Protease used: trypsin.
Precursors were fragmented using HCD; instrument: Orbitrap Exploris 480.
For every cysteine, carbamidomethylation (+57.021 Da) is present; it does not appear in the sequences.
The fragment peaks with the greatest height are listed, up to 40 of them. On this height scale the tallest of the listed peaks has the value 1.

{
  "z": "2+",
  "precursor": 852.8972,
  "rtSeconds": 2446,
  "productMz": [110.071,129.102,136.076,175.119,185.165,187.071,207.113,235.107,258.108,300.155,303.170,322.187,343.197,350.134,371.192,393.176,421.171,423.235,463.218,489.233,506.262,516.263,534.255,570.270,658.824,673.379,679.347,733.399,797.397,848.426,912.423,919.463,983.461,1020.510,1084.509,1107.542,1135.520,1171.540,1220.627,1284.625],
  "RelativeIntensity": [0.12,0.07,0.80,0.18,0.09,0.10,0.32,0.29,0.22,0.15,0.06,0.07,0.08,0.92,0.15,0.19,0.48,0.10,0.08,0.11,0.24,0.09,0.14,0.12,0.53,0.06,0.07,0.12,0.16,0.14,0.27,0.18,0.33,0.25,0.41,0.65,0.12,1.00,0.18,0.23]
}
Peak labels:
mz,ion
175.119,y1 +R
322.187,y2 +F
423.235,y3 +T
570.270,y4 +M(ox)
797.397,y6 +NI
912.423,y7 +D
983.461,y8 +A
1084.509,y9 +T
1171.540,y10 +S
1284.625,y11 +L
235.107,b2 +YA
350.134,b3 +D
421.171,b4 +A
534.255,b5 +L
1135.520,b11
733.399,y6-64
848.426,y7-64
919.463,y8-64
1020.510,y9-64
1107.542,y10-64
1220.627,y11-64
207.113,a2
393.176,a4
506.262,a5
187.071,internal-AD
258.108,internal-ADA
300.155,internal-DAL
371.192,internal-ADAL
136.076,immonium Y
Likeliest peptide: YADALSTADNIM(ox)TFR
Assignment confidence: near certain
Modifications: oxidation on M12; Formula: C73H113N19O26S; Calculated monoisotopic mass: 1703.7825 Da; Bonds covered: 12 of 14; Residues the ladder does not order: Y1-A2, N10-I11